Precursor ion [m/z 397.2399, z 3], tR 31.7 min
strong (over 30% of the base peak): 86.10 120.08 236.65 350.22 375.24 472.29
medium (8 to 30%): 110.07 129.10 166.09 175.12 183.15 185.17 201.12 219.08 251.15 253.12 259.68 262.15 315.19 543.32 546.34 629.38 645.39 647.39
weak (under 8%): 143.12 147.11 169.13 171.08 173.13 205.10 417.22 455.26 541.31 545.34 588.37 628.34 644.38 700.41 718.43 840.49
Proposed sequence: VIHPVTAPLSR
Conf.: very strong
Modifications: none | Molecular formula: C54H92N16O14 | Mass error: -0.0 ppm | Share of listed intensity explained: 68% | Observed mass: 1188.698 Da | Residues whose order the peaks leave open: V1-H3, P4-V5
Marked peaks: 175.12 [y1 +R]; 262.15 [y2 +S]; 375.24 [y3 +L]; 472.29 [y4 +P]; 236.65 [y4++]; 543.32 [y5 +A]; 840.49 [y8 +PVT]; 350.22 [b3 +VIH]; 546.34 [b5 +PV]; 647.39 [b6 +T]; 718.43 [b7 +A]; 455.26 [y4-NH3]; 629.38 [b6-H2O]; 315.19 [b6-H2O++]; 700.41 [b7-H2O]; 185.17 [a2]; 173.13 [int VT-CO]; 201.12 [int VT]; 251.15 [int IH]; 86.10 [imm. L/I]; 110.07 [imm. H]

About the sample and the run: Species: Paracoccus denitrificans SD1. Conditions of this sample: material: cells. Protein digestion was performed with trypsin. Fragmentation by HCD; spectra measured on Orbitrap Exploris 480.